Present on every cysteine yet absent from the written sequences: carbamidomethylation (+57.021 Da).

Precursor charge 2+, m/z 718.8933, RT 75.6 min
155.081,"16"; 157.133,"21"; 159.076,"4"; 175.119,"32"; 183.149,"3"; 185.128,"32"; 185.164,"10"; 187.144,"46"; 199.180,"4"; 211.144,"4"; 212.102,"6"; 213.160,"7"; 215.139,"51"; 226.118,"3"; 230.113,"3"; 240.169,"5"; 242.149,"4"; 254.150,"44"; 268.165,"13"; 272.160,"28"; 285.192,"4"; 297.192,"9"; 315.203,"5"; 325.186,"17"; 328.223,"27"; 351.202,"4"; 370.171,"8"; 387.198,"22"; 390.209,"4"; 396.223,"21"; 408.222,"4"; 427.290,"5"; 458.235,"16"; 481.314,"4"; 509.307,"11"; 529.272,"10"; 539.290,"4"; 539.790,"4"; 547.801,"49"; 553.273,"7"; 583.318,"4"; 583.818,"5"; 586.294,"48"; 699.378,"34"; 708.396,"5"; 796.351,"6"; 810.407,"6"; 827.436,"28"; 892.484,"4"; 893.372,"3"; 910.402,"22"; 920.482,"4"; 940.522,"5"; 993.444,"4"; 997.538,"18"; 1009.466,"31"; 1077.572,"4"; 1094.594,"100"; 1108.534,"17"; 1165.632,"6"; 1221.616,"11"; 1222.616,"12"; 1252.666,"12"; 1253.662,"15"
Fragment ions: internal-PG = 155.081, a2 = 157.133, internal-AS = 159.076, y1 = 175.119, b2 = 185.128, internal-ASA-18 = 212.102, internal-APG = 226.118, internal-ASA = 230.113, internal-LQ = 242.149, b3-18 = 254.150, internal-PGL = 268.165, b3 = 272.160, b4-18 = 325.186, y3-17 = 370.171, y3 = 387.198, internal-PGLQ = 396.223, y4 = 458.235, internal-PGLQL = 509.307, y5 = 529.272, y11-17^2 = 539.290, y11-17^2+i = 539.790, y11^2 = 547.801, y12^2 = 583.318, y12^2+i = 583.818, y6 = 586.294, y7 = 699.378, y8-17 = 810.407, y8 = 827.436, y9 = 940.522, y10 = 997.538, y11-17 = 1077.572, y11 = 1094.594, y12 = 1165.632, y13 = 1252.666, y13+i = 1253.662
Match: LASAPGLQLGAAPDR [99%]
Modified residues: none; Elemental formula: C62H105N19O20; Backbone bonds with an ion: 12 of 14; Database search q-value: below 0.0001; Source protein: PAN domain protein (SPO0133, Q5LWT4); Taxon: Ruegeria pomeroyi; Measured neutral mass: 1435.772 Da; Order not fixed by the main ion series: L1-A2, P13-D14
Further peaks fit a co-eluting peptide: TLLVVNNEYTNR, 2+, precursor 718.38. Ions: b2 = 215.139, b3 = 328.223, y3 = 390.209, b4 = 427.290, y4 = 553.273, y7 = 910.402, y8 = 1009.466, y9 = 1108.534, y10 = 1221.616

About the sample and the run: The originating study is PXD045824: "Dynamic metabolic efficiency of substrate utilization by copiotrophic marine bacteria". The study's record names Alteromonas macleodii and Ruegeria pomeroyi DSS-3. Sample conditions: strain: DSS-3; material: cells; medium: acetate. For digestion, trypsin was used. Instrument of acquisition: Orbitrap Fusion.